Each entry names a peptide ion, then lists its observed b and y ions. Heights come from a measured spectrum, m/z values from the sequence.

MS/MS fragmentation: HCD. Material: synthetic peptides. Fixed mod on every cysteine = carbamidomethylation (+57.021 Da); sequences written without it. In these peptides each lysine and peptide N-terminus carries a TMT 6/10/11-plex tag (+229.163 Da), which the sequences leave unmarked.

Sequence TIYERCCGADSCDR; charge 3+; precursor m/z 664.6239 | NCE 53
BEGIN PEAKS
(175.119,1000) [y1]
(290.146,100) [y2]
(331.218,700) [b1]
(444.302,480) [b2]
(446.758,30) [b5++]
(450.177,40) [y3]
(537.209,350) [y4]
(607.365,160) [b3]
(652.236,50) [y5]
(723.273,20) [y6]
(728.332,20) [b10++]
(736.408,90) [b4]
(780.294,50) [y7]
(1100.355,10) [y9]
END PEAKS

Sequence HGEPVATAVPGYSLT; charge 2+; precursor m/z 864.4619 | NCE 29
BEGIN PEAKS
(233.150,20) [y2]
(367.229,30) [b1]
(461.253,70) [b7++]
(483.245,10) [y4]
(496.772,190) [b8++]
(546.306,90) [b9++]
(553.293,130) [b3]
(623.343,10) [b11++]
(637.319,730) [y6]
(704.875,20) [b12++]
(736.388,40) [y7]
(748.391,20) [b13++]
(749.414,50) [b5]
(820.451,60) [b6]
(921.499,40) [b7]
(992.536,270) [b8]
(1091.605,1000) [b9]
(1245.679,20) [b11]
(1408.742,10) [b12]
END PEAKS

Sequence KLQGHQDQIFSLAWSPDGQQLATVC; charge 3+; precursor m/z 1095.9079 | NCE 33
BEGIN PEAKS
(179.048,350) [y1]
(278.117,160) [y2]
(379.165,40) [y3]
(450.202,30) [y4]
(511.829,40) [b5++]
(575.858,60) [b6++]
(587.428,50) [b1]
(633.372,320) [b7++]
(697.401,440) [b8++]
(700.512,20) [b2]
(753.943,520) [b9++]
(827.477,430) [b10++]
(870.994,390) [b11++]
(885.592,30) [b4]
(927.536,400) [b12++]
(963.054,1000) [b13++]
(1022.651,50) [b5]
(1056.094,190) [b14++]
(1088.504,40) [y10]
(1099.610,300) [b15++]
(1150.710,20) [b6]
(1205.650,50) [b17++]
(1234.160,20) [b18++]
(1265.737,70) [b7]
(1298.190,50) [b19++]
(1362.219,20) [b20++]
(1393.795,20) [b8]
(1506.879,20) [b9]
END PEAKS